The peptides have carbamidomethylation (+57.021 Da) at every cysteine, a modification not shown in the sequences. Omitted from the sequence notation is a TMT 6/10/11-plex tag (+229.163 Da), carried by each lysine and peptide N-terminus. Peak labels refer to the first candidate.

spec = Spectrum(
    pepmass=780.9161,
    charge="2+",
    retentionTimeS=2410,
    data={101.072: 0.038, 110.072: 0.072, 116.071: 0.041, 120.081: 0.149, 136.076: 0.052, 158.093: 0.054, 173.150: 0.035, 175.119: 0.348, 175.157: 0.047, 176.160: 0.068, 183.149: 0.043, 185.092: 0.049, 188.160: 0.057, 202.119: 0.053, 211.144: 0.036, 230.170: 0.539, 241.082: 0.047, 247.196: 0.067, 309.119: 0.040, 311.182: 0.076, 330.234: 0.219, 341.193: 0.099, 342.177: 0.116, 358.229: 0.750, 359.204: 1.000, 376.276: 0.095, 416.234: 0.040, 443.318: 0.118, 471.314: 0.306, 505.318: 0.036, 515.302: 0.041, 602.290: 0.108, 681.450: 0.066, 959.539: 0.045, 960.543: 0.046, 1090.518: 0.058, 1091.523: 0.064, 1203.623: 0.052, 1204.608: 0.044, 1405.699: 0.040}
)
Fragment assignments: 359.20 y3, 358.23 b1, 230.17 cleaved tag, 175.12 y1, 471.31 b2, 330.23 a1, 443.32 a2, 342.18 y3-NH3, 602.29 y5, 341.19 y3-H2O, 681.45 b4, 1091.52 y9 13C, 1090.52 y9, 158.09 y1-NH3, 136.08 imm. Y, 185.09 int. PS, 960.54 b6 13C, 959.54 b6, 183.15 int. LP-CO, 101.07 imm. Q, 211.14 int. LP
Best match: QLPIYDQDPSR - 99%
Calculated monoisotopic mass: 1559.8147 Da | Error: +1.9 ppm | Bond coverage: 6 of 10 | Organism: Mus musculus | Peptide ends: one end was not made by the enzyme

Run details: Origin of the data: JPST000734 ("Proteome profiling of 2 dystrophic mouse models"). This sample is of Mus musculus origin. Sample conditions: strain: C57BL/6 background; material: tibialis anterior muscle; health: mixed: healthy and Duchenne muscular dystrophy models; multiplexed genotypes: wild type, mdx, mdx52 (3 mice each); fraction: IEF fraction 26. Protease for the digest: trypsin. Recorded with HCD fragmentation (instrument: Q Exactive).